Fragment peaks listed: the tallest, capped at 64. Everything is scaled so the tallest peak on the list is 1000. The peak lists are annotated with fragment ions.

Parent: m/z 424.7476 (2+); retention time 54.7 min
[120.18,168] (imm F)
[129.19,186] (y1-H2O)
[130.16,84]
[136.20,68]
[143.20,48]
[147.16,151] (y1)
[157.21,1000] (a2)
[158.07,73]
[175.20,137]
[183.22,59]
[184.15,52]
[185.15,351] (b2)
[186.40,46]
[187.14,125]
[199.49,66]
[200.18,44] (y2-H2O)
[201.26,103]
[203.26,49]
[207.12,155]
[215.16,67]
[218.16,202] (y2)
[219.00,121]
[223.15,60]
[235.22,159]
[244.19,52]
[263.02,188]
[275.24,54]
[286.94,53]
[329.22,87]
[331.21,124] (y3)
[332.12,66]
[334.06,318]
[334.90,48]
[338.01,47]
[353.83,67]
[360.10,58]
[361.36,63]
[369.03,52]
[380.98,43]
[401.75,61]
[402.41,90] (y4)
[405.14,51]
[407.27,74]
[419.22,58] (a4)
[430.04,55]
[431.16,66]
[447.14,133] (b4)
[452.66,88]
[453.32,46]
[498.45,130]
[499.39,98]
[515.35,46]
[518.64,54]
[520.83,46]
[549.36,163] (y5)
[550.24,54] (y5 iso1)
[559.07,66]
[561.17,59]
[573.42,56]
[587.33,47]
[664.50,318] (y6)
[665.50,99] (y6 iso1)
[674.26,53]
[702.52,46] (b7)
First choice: ALDFALAK [probable, 90%] or AIDFALAK [unlikely, 10%]
Mass alone cannot separate the I and L versions.
Elemental formula: C40H65N9O11 | Calculated monoisotopic mass: 847.4804 Da | Precursor mass error: +0.3 ppm | Share of listed intensity explained: 46% | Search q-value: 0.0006 | Observed mass: 847.481 Da

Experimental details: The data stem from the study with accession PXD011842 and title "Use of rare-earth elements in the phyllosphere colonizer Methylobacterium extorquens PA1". Sample: Methylorubrum extorquens PA1. Digestion: trypsin. Mass spectrometer: Orbitrap Fusion. Fragmentation method: HCD. The fragment scans are low resolution (about ±0.5 m/z).